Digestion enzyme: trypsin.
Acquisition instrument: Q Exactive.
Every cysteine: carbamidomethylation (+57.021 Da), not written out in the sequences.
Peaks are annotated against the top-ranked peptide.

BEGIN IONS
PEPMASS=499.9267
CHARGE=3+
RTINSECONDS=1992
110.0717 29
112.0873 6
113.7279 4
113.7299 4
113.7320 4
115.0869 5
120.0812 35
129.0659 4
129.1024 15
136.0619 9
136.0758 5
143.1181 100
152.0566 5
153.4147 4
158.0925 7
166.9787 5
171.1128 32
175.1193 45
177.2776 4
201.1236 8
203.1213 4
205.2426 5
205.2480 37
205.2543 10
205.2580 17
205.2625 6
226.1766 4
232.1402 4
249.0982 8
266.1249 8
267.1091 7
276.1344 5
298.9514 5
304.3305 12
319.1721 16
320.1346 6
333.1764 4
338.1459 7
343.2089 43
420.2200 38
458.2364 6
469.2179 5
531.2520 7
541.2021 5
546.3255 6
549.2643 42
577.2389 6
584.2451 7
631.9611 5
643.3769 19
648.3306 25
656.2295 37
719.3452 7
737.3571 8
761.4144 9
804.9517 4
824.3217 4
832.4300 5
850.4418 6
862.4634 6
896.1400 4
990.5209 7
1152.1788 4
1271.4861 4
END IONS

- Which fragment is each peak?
  110.0717,Imm-H
112.0873,Imm-R-NH3
143.1181,a2
158.0925,y1-NH3
171.1128,b2
175.1193,y1
232.1402,y2
249.0982,internal-EH-H2O
266.1249,internal-HQ
267.1091,internal-EH
319.1721,y3
320.1346,internal-AEH-H2O
338.1459,internal-AEH
420.2200,y4
531.2520,y5-H2O
549.2643,y5
648.3306,y6
719.3452,b7-H2O
737.3571,b7
761.4144,y7
832.4300,b8-H2O
850.4418,b8
862.4634,y8
990.5209,y9

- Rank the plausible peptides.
  AVAEHQTLVETSGR (confidence 99%)

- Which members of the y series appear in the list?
  y1, y2, y3, y4, y5, y6, y7, y8 and y9.

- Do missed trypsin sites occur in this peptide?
  None were missed.